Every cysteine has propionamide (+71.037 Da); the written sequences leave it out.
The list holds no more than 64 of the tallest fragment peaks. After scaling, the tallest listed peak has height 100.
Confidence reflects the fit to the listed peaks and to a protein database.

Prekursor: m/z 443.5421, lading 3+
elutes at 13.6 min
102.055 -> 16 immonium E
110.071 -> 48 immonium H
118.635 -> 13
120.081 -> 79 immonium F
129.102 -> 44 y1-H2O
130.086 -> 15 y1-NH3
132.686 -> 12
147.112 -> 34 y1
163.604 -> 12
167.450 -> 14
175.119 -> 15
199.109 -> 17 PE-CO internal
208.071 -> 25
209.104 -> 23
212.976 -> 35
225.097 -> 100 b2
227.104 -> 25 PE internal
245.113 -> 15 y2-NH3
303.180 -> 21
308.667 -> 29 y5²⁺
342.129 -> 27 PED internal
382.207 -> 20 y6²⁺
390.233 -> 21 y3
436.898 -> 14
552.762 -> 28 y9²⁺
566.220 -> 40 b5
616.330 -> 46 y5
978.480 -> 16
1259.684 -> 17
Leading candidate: SHPEDFPEKDK (confident, 99%)
PTMs: none | Elemental formula: C58H85N15O21 | Backbone bonds with an ion: 5 of 10 | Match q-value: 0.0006 | From protein: NADH dehydrogenase [ubiquinone] 1 subunit C2 (NDUFC2, Q02827) | Protein's organism: Bos taurus | Observed mass: 1327.604 Da

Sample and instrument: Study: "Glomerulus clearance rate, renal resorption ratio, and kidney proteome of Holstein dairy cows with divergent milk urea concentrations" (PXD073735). The sample was obtained from Bos taurus. Digest: trypsin. Spectra from Q Exactive HF.